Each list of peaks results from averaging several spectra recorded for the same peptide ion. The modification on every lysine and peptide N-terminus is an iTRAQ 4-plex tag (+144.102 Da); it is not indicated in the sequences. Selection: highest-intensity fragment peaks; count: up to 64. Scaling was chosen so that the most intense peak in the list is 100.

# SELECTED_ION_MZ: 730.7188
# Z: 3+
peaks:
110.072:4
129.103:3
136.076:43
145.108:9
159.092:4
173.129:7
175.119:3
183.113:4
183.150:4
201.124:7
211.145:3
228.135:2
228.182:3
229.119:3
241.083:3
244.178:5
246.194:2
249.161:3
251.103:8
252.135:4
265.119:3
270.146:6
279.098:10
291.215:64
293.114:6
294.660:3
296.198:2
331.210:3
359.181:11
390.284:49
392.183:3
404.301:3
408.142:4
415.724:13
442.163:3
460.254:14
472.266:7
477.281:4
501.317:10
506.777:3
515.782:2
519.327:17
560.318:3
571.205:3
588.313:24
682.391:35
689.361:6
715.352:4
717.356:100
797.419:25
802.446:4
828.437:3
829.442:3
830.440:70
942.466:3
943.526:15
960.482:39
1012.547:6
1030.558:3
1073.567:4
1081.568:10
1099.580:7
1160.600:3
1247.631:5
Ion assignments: y1+ at 291.215, y2+ at 390.284, y3+ at 519.327, y4+ at 682.391, y5+ at 797.419, y6+ at 960.482, y7+ at 1073.567, y8+ at 1160.600, y9+ at 1247.631, b1+ at 244.178, b2+ at 331.210, b3+ at 460.254, b4+ at 588.313, b5+ at 717.356, b6+ at 830.440, b7+ at 943.526, b8+ at 1030.558, y3-H2O+ at 501.317, y6-H2O+ at 942.466, b8-H2O+ at 1012.547, b9-H2O+ at 1099.580, a4+ at 560.318, a5+ at 689.361, a6+ at 802.446, LS-CO internal at 173.129, LS-H2O internal at 183.113, LS internal at 201.124, EV internal at 229.119, YD-CO internal at 251.103, YE-CO internal at 265.119, YD internal at 279.098, YE internal at 293.114, IYD internal at 392.183, DYE internal at 408.142, YDY internal at 442.163, YDYE internal at 571.205, imm. Y at 136.076, whole tag at 145.108
Candidate peptides:
* VSEQELLSSIYDYEVK [near certain, 99%]
Modified residues: only the fixed ones
Theoretical neutral mass: 2189.1347 Da
Intensity explained: 84%
Bond coverage: 15 of 15
Stretches of unproven order: none

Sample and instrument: This one is from Plasmodium falciparum. The fragments were produced by HCD.